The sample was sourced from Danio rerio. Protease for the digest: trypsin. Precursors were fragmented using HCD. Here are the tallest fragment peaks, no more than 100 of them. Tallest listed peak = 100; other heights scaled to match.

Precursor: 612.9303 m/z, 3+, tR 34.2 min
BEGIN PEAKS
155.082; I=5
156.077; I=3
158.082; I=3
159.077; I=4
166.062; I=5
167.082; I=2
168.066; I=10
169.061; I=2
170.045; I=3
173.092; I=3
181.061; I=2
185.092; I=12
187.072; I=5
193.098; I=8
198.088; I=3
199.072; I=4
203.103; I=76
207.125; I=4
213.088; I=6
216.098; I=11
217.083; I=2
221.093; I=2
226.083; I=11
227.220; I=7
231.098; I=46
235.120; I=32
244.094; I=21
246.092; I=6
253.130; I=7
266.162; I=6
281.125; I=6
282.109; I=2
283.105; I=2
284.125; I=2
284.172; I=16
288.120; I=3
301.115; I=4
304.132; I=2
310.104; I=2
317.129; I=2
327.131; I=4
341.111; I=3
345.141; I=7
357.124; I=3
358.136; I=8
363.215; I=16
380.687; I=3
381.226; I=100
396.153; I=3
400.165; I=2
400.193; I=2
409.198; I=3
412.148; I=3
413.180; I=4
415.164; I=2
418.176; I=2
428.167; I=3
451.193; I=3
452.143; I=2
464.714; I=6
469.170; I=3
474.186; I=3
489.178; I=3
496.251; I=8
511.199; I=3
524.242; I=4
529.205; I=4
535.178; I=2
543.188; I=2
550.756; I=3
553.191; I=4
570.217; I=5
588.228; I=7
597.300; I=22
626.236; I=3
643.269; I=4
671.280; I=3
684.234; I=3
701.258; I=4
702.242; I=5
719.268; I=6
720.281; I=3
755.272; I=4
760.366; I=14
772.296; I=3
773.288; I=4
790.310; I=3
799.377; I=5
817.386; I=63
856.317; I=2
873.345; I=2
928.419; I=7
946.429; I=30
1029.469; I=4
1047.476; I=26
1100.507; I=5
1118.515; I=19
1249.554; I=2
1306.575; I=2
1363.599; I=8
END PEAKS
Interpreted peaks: y2 +HK (284.172); y3 +P (381.226); y4 +D (496.251); y5 +T (597.300); y6 +Y (760.366); y6²⁺ (380.687); y7 +G (817.386); y7²⁺ (409.198); y8 +E (946.429); y9 +T (1047.476); y9²⁺ (524.242); y10 +A (1118.515); y11 +M (1249.554); y12 +G (1306.575); y13 +G (1363.599); b2 +TE (231.098); b3 +N (345.141); b4 +E (474.186); b6 +GG (588.228); b7 +M (719.268); b8 +A (790.310); y2-H2O (266.162); y3-H2O (363.215); y7-H2O (799.377); y7-H2O²⁺ (400.193); y8-H2O (928.419); y8-H2O²⁺ (464.714); y9-H2O (1029.469); y10-H2O (1100.507); y10-H2O²⁺ (550.756); b2-H2O (213.088); b3-H2O (327.131); b6-H2O (570.217); b7-H2O (701.258); b7-NH3 (702.242); b8-H2O (772.296); b9-H2O (873.345); a2 (203.103); int(AT-H2O) (155.082); int(EG-CO) (159.077); int(EG-H2O) (169.061); int(AT) (173.092); int(EG) (187.072); int(GY-CO) (193.098); int(TD-H2O) (199.072); int(PH-CO) (207.125); int(EN-CO) (216.098); int(TD) (217.083); int(GY) (221.093); int(EN-H2O) (226.083); int(PH) (235.120); int(EN) (244.094); int(GGM) (246.092); int(NEG-H2O) (283.105); int(TEG) (288.120); int(NEG) (301.115); int(MAT) (304.132); int(GGMA) (317.129); int(NEGG) (358.136); int(TDPH) (451.193)
Candidate sequences:
  TENEGGMATEGYTDPHK (0.99)
Monoisotopic mass: 1835.7632 Da
Error: +3.2 ppm
Explained intensity: 83%
Bond coverage: 14 of 16
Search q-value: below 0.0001
Residues whose order the peaks leave open: T1-E2, H16-K17